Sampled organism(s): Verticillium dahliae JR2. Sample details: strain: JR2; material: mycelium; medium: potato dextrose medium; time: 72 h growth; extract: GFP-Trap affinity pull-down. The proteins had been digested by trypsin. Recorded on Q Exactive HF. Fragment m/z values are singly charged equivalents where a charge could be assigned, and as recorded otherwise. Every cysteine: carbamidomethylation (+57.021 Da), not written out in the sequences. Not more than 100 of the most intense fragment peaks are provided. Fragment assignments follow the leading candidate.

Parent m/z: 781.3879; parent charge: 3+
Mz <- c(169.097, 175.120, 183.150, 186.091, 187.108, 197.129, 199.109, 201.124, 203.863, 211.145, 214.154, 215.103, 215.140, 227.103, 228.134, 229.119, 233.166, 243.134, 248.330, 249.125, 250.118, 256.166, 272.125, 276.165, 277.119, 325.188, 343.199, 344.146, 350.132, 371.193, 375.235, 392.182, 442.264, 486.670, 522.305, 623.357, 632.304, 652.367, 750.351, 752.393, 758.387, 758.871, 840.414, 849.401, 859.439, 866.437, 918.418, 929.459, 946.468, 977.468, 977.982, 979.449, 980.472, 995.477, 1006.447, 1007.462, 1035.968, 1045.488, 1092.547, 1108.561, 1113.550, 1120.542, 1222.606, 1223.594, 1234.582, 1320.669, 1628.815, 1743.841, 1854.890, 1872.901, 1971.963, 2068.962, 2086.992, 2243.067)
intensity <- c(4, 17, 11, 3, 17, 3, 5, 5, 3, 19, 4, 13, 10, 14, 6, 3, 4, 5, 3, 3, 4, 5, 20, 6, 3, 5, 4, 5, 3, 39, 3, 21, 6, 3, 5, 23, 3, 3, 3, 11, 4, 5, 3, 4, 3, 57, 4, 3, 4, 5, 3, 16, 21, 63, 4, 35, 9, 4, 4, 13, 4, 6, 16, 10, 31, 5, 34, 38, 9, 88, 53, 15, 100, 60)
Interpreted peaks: no assignments
Call: no confident match
Measured neutral mass: 2341.142 Da